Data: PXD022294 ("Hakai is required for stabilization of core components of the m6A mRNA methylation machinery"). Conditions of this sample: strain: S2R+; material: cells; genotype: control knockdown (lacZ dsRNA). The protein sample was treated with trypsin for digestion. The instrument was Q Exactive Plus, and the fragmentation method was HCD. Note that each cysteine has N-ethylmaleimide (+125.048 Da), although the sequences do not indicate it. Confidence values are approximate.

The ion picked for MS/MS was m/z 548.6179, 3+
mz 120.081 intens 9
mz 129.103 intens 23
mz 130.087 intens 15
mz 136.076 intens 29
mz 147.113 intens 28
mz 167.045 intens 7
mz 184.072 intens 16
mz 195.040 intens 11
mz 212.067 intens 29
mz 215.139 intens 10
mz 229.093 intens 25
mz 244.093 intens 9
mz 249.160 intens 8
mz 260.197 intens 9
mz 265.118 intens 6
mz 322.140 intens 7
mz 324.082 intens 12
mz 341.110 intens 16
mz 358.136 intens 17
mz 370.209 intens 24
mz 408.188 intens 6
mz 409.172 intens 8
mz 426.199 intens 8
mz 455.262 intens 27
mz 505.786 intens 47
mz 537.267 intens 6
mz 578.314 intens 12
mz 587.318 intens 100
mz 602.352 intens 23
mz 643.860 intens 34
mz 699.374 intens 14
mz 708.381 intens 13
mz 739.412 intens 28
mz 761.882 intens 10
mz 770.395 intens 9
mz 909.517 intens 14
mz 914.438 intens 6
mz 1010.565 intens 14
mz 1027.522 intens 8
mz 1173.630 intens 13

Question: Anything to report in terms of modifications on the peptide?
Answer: Negative.

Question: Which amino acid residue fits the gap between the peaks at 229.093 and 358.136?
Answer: The two peaks differ by 129.043; this matches glutamate (E), residue mass 129.043.

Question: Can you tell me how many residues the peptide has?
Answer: 15 amino acid residues.

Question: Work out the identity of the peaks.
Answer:
129.103 y1-H2O
130.087 y1-NH3
136.076 immonium Y
147.113 y1
212.067 b2-NH3
229.093 b2
244.093 internal NE
260.197 y2
265.118 internal YT
322.140 internal YTG
341.110 b3-NH3
358.136 b3
370.209 y7^2+
455.262 y9^2+
505.786 y10^2+
578.314 y11-H2O^2+
587.318 y11^2+
602.352 y6
643.860 y12^2+
699.374 y13-H2O^2+
708.381 y13^2+
739.412 y7
909.517 y9
1010.565 y10
1173.630 y11

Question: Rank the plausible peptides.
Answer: NNEIYTGIHGGEVIK (almost certain, 99%)

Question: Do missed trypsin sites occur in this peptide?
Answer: The peptide contains none.

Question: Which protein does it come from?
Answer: Adipocyte plasma membrane-associated protein Hemomucin (Hmu, Q9VB46), residues 77 to 91.

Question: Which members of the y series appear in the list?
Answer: y1, y2, y6, y7, y9, y10, y11, y12 and y13.